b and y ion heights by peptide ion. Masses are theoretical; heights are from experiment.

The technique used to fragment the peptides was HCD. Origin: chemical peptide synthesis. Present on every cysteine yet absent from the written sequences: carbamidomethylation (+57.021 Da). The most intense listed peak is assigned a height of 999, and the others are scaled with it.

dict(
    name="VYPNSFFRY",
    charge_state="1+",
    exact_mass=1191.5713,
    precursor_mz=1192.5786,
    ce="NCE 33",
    masses=[263.139,338.182,485.251,561.267,632.319,708.335,719.351,855.404,930.447,1011.505],
    heights=[188,213,194,108,265,208,379,245,659,999],
    ion=["b2","y2","y3","b5","y4","b6","y5","b7","y7","b8"]
)

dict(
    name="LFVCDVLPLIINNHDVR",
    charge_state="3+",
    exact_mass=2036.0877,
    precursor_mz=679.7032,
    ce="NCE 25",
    masses=[175.119,261.160,263.640,274.187,320.662,360.228,377.683,389.214,434.225,490.767,520.259,526.273,547.309,595.836,635.286,640.316,652.378,701.912,734.354,754.359,759.425,839.441,847.438,867.443,882.461,888.975,944.491,962.509,980.527,1057.575,1093.611,1170.659,1190.664,1303.748,1402.817,1517.844],
    heights=[22,999,2,261,2,188,12,21,33,23,36,24,8,530,37,28,285,162,47,92,390,746,37,115,12,610,3,56,40,18,12,8,253,23,1,5],
    ion=["y1","b2","y4^2","y2","y5^2","b3","y6^2","y3","y7^2","y8^2","b4","y4","y9^2","y10^2","b5","y5","y11^2","y12^2","b6","y6","y13^2","y14^2","b7","y7","b15^2","y15^2","b8","y16^2","y8","b9","y9","b10","y10","y11","y12","y13"]
)

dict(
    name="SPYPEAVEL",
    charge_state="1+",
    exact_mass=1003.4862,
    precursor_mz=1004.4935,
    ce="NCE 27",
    masses=[185.092,348.155,431.250,445.208,574.251,645.288,657.345,744.356,820.409,873.399,917.461],
    heights=[26,78,14,45,146,370,999,599,213,382,34],
    ion=["b2","b3","y4","b4","b5","b6","y6","b7","y7","b8","y8"]
)

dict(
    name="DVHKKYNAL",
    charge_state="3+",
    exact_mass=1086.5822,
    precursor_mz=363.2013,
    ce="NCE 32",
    masses=[132.102,203.139,215.103,352.162,386.211,437.251,443.233,478.751,480.257,608.340,608.352,771.415],
    heights=[999,101,124,506,104,60,83,52,167,78,78,132],
    ion=["y1","y2","b2","b3","b6^2","y7^2","b7^2","b8^2","b4","y5","b5","b6"]
)

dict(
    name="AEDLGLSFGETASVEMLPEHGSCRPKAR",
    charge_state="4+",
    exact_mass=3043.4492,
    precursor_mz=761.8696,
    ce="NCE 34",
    masses=[175.119,201.087,246.156,311.168,316.114,466.248,471.304,486.219,534.778,599.299,599.304,647.825,686.336,704.367,769.888,834.409,883.943,927.459,962.978,1013.501,1106.534],
    heights=[758,530,57,64,926,63,311,160,396,186,186,999,65,280,445,569,170,559,248,250,221],
    ion=["y1","b2","y2","y8^3","b3","y8^2","y4","b5","y9^2","y10^2","b6","y11^2","b7","y12^2","y13^2","y14^2","y15^2","y16^2","y17^2","y18^2","y20^2"]
)

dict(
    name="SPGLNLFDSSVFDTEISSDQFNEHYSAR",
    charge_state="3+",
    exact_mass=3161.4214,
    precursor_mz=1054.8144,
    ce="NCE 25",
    masses=[175.119,185.092,242.114,246.156,317.159,333.188,355.198,469.241,496.251,512.236,576.265,582.325,633.310,677.295,720.811,729.393,762.353,777.353,844.420,892.398,1018.484,1023.464,1072.980,1116.496,1117.552,1151.523,1160.012,1217.525,1264.621,1291.059,1347.601,1353.582,1379.648,1404.623,1440.614,1553.698],
    heights=[587,257,804,149,101,563,858,648,578,135,497,999,532,173,495,350,272,247,323,262,143,599,140,171,485,457,319,586,172,548,280,310,195,359,593,167],
    ion=["y1","b2","b3","y2","y5^2","y3","b4","b5","y4","y8^2","y9^2","b6","y5","y11^2","y12^2","b7","y6","y13^2","b8","y15^2","b10","y8","y18^2","y19^2","b11","y9","y20^2","y21^2","b12","y22^2","y23^2","y11","b13","y24^2","y12","y13"]
)

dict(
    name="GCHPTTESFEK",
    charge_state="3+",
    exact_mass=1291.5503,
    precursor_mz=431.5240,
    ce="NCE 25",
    masses=[147.113,218.059,255.632,276.155,277.113,327.637,355.118,370.677,392.158,423.224,469.727,510.256,538.256,553.219,639.298,654.266,740.346,783.309,938.447],
    heights=[199,77,121,190,99,38,230,78,49,316,128,999,115,154,500,154,243,61,46],
    ion=["y1","b2","y4^2","y2","b5^2","b6^2","b3","y6^2","b7^2","y3","y8^2","y4","y9^2","b5","y5","b6","y6","b7","y8"]
)